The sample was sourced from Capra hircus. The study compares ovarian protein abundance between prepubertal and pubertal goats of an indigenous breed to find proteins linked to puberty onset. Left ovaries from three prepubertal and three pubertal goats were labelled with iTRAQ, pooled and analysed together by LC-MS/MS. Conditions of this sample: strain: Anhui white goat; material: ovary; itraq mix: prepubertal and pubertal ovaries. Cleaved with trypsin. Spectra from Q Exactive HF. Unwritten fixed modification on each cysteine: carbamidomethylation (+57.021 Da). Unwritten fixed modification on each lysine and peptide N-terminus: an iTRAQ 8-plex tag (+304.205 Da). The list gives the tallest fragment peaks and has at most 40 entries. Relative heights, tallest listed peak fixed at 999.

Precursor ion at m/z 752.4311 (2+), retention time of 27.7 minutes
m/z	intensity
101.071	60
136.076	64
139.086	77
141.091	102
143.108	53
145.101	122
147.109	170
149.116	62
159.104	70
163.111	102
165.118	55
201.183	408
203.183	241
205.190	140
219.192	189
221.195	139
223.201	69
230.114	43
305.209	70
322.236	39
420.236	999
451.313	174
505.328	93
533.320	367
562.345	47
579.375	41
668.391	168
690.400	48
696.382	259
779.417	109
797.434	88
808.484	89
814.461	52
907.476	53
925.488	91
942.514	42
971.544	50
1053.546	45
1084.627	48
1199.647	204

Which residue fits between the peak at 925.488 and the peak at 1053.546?
gap=128.058; residue=glutamine (Q); residue mass=128.059

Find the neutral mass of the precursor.
A neutral mass of 1502.848 Da follows from (m/z − 1.00728) × 2.

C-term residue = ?
That is lysine (K).

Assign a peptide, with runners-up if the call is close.
DLYTQQK
Certainty: near certain

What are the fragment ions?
[(451.313, "y1"), (579.375, "y2"), (808.484, "y4"), (971.544, "y5"), (1084.627, "y6"), (420.236, "b1"), (533.320, "b2"), (696.382, "b3"), (797.434, "b4"), (925.488, "b5"), (1053.546, "b6"), (562.345, "y2-NH3"), (690.400, "y3-NH3"), (779.417, "b4-H2O"), (907.476, "b5-H2O"), (505.328, "a2"), (668.391, "a3"), (230.114, "int(TQ)"), (101.071, "immonium Q"), (136.076, "immonium Y"), (305.209, "whole tag")]